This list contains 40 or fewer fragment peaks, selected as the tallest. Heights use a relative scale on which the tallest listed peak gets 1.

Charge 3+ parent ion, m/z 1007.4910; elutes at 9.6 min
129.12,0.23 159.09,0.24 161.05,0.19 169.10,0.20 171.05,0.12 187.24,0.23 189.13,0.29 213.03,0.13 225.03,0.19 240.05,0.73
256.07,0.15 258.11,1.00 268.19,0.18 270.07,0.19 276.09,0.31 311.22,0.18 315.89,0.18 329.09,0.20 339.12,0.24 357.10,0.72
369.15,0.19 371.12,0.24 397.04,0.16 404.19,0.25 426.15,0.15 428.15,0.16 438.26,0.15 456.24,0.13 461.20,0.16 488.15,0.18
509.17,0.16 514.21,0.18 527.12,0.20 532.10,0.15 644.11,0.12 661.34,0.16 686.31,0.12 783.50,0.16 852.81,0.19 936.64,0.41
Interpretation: TSSVLGMSVESAPAVEEEKGEELEQKEK
Match confidence: 90%
Formula: C126H210N32O51S; Precursor mass error: -1.0 ppm; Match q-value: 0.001; Neutral mass: 3019.451 Da; Order not shown by the fragments: T1-S2, S3-L5, G6-A12, P13-A14, V15-L23, E24-Q25, K26-K28
Fragment ions: 161.05 a2, 171.05 b2-H2O, 189.13 b2, 258.11 y2-H2O or b3-H2O, 276.09 y2 or b3, 357.10 b4-H2O, 404.19 y3, 488.15 b5, 514.21 y4-H2O, 661.34 y5, 852.81 y14(2+), 936.64 y16(2+)

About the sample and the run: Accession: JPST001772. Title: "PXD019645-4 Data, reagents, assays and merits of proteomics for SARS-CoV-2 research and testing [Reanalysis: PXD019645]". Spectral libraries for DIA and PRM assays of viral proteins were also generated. The protease used was trypsin. For these measurements the instrument was Orbitrap Fusion Lumos. Fragments were measured at unit resolution, so match them within 0.5 m/z.